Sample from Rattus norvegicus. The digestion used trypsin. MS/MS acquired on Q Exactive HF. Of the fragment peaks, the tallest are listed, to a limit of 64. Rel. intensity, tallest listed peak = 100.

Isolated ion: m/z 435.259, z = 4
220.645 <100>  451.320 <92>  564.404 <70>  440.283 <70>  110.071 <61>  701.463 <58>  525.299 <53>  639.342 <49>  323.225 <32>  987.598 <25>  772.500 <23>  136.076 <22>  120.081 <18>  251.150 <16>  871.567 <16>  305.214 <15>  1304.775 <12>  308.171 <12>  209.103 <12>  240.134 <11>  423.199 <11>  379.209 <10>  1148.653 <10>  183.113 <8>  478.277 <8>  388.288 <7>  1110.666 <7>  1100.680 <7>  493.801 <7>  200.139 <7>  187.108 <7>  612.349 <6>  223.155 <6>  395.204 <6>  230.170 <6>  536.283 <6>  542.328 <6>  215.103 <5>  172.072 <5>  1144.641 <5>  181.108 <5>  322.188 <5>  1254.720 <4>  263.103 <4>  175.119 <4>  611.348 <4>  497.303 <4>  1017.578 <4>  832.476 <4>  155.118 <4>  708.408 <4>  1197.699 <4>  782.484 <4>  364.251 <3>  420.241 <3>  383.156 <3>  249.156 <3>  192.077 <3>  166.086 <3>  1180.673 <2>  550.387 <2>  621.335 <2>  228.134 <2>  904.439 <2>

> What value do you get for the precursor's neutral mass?
The calculation (m/z − 1.00728) × 4 returns 1737.007 Da.

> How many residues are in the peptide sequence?
It has 10 residues.

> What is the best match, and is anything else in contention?
(+304.21)-YGNIDVAHLK(+304.21)
Reliability: 99%
Other possibilities: nothing close

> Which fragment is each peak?
110.071 -> imm. H, 136.076 -> imm. Y, 172.072 -> int(GN), 181.108 -> int(AH-CO), 187.108 -> int(DV-CO), 200.139 -> int(NI-CO), 209.103 -> int(AH), 215.103 -> int(DV), 223.155 -> int(HL-CO), 228.134 -> int(NI), 251.150 -> int(HL), 305.214 -> whole tag, 308.171 -> int(VAH), 322.188 -> int(AHL), 423.199 -> int(DVAH), 440.283 -> a1, 451.320 -> y1, 493.801 -> y6(2+), 497.303 -> a2, 525.299 -> b2, 564.404 -> y2, 611.348 -> a3, 621.335 -> b3-H2O, 639.342 -> b3, 701.463 -> y3, 772.500 -> y4, 871.567 -> y5

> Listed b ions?
b2 and b3.

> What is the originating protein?
Glycine cleavage system P protein (Gldc, A0A8I6AWV3), residues 665 to 674 (other genes whose proteins hold it: 1).